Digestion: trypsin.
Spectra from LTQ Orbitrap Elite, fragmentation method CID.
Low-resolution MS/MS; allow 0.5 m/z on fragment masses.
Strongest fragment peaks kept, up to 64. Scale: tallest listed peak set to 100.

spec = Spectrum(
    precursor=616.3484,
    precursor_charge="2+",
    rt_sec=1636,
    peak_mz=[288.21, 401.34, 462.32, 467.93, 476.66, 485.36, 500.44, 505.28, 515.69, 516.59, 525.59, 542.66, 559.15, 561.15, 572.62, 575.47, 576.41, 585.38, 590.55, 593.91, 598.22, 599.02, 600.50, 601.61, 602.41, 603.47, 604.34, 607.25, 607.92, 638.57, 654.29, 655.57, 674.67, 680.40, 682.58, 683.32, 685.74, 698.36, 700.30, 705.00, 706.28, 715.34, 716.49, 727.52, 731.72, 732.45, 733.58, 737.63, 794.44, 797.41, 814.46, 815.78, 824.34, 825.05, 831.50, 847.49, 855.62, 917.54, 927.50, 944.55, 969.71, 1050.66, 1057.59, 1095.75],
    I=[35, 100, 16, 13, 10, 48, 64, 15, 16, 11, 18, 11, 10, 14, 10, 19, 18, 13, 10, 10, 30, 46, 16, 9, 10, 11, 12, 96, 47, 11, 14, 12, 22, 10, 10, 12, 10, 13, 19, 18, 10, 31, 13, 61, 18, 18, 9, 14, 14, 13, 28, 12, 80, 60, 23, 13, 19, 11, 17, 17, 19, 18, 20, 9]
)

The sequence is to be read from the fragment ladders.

With m/z 616.3484 and charge 2+, the precursor has a neutral mass of 1230.682 Da.

Series: y; read from: C-terminus; start: water plus a proton (19.018):
y2 288.21: +269.19 = perhaps L/I + R (order unknown)
y3 401.34: +113.13 = L/I
y4 500.44: +99.10 = V
y6 727.52: +227.08 = perhaps A + R, or K/Q + V, or L/I + N (order unknown)
y7 855.62: +128.10 = K/Q
y8 969.71: +114.09 = N
Remaining mass between the last y ion and MH+: 261.98 = perhaps D + F, or D + M(+15.99), or M + M, or V + Y (order unknown)

The b ions, taken from the N-terminus, build up from a proton (1.007):
b? 505.28: +504.27 = unidentified residues
b? 732.45: +227.17 = perhaps A + R, or K/Q + V, or L/I + N (order unknown)
b? 831.50: +99.05 = V
b? 944.55: +113.05 = L/I
b? 1057.59: +113.04 = L/I
(MH+ - H2O) less the final b ion: 156.09 = R

Partial sequence: [261.98]N(K/Q)[227.17]VLLR. Read L as L or I.

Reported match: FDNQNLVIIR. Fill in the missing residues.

FD weighs 262.095, for the gap of 261.98.
NL weighs 227.127, for the gap of 227.17.
The peptide's calculated mass is 1230.672 Da.

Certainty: 99%
Fragment annotation: 401.34: y3; 607.25: precursor-H2O^2+; 500.44: y4; 727.52: y6; 485.36: y8^2+; 288.21: y2; 715.34: b6-NH3; 814.46: b7-NH3; 831.50: b7; 1057.59: b9; 969.71: y8; 855.62: y7; 732.45: b6; 927.50: b8-NH3; 944.55: b8; 505.28: b4; 716.49: b6-NH3 iso1; 733.58: b6 iso1